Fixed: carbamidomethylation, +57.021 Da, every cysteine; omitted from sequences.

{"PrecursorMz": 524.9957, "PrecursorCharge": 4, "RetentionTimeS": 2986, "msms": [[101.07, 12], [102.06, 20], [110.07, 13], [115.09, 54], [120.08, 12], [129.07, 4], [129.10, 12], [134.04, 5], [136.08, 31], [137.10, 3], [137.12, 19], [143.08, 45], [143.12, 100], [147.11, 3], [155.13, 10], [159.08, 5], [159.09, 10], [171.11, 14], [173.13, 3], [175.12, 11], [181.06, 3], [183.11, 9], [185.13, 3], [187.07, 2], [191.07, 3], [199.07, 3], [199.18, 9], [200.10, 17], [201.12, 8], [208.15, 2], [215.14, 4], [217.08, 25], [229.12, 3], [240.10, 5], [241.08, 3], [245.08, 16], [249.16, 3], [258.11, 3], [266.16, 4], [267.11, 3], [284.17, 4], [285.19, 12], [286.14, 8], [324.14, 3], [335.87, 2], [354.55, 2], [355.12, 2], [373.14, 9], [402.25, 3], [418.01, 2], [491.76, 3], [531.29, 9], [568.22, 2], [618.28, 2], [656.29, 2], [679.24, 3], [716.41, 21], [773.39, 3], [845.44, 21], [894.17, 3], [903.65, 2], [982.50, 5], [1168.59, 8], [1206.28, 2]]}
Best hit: AAGIDEQEN(deam)WHEGKENIR (prob. 0.50) / AAGIDEQ(deam)ENWHEGKENIR (prob. 0.40) / AAGIDEQENWHEGKENIR picked at isotope +1 (prob. 0.05)
Protein match: Cytosol aminopeptidase (LAP3, P28838)
Species: Homo sapiens
Observed mass: 2095.954 Da
Fragment matches for the leading candidate: imm(Q) (101.07), imm(E) (102.06), imm(H) (110.07), a2+ (115.09), b2+ (143.08), imm(W) (159.09), y1+ (175.12), b3+ (200.10), int(GID) (286.14), int(DEQ-H2O) (355.12), int(DEQ) (373.14), y3+ (402.25), y8++ (491.76), y4+ (531.29), int(EN(deam)WH) (568.22), y6+ (716.41), y7+ (845.44), y8+ (982.50), y9+ (1168.59)

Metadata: The material is from Homo sapiens. For digestion, trypsin was used. Fragmentation | HCD.